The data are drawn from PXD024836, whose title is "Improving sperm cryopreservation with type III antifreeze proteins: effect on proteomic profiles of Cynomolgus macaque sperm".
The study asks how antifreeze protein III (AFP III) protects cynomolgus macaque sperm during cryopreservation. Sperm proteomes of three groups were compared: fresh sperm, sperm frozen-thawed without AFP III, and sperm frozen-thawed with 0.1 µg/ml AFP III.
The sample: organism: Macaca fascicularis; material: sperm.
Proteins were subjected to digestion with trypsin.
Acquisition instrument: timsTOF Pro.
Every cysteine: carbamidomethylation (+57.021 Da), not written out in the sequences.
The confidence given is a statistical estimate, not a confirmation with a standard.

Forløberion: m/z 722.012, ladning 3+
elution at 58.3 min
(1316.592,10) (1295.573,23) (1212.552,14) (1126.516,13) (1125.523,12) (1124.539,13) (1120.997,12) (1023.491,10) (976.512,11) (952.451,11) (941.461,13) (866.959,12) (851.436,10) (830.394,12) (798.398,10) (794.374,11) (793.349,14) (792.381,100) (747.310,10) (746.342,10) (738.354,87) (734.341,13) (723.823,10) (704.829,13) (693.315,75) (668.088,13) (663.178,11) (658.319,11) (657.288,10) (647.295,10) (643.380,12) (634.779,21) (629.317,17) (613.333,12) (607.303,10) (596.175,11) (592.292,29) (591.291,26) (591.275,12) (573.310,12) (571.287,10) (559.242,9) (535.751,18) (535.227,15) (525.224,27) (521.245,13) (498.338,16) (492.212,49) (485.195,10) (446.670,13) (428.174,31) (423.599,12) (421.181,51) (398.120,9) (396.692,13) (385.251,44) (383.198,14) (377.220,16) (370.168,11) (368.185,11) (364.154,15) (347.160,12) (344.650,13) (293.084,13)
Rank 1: PGGSEPPAVFTGDTLFVAGCGK, 90%
Formula: C96H146N24O31S | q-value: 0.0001
Ion assignments: 421.18 [y(4)], 492.21 [y(5)], 591.29 [y(6)], 738.35 [y(7)], 851.44 [y(8)], 1124.54 [y(11)], 428.17 [b(5)], 525.22 [b(6)], 693.32 [b(8)], 792.38 [b(9)], 1212.55 [b(13)], 1295.57 [b(14)-H2O], 613.33 [int PPAVFT]